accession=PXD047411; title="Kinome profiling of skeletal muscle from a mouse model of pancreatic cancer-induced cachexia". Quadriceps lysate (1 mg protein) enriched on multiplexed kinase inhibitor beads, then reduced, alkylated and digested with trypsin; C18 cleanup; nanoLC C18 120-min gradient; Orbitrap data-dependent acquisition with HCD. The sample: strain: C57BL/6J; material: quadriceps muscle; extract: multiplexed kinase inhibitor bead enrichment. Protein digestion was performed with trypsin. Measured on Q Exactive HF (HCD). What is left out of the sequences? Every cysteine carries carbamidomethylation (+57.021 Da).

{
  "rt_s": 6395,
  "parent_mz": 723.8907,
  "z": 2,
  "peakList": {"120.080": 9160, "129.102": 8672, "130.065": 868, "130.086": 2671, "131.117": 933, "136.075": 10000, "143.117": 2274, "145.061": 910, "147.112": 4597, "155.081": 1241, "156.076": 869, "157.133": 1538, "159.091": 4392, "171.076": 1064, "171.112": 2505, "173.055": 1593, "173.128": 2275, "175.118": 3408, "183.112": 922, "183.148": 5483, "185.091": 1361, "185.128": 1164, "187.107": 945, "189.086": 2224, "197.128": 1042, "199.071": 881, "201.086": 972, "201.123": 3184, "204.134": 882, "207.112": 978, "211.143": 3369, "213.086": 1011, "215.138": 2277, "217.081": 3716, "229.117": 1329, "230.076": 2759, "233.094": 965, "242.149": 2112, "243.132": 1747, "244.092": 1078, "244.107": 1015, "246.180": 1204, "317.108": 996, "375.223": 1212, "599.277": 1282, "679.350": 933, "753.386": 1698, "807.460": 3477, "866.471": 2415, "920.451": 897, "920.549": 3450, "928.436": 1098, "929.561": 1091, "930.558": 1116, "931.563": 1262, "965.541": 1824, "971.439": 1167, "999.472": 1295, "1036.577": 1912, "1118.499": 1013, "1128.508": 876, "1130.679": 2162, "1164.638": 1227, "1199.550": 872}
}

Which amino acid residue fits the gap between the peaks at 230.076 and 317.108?
The residue matching the gap of 87.032 is serine (S), residue mass 87.032.

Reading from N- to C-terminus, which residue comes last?
Lysine, i.e. K.

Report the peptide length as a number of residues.
14 residues long.

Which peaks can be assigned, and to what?
136.075 is Y immonium, 129.102 is y1-18, 147.112 is y1, 807.460 is y7, 920.549 is y8, 230.076 is b3, 130.086 is y1-17, 1130.679 is y10, 173.055 is b2, 375.223 is y3, 246.180 is y2, 317.108 is b4, 145.061 is a2

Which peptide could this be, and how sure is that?
DGGSPIIGYLVEVK (confidence 0.99)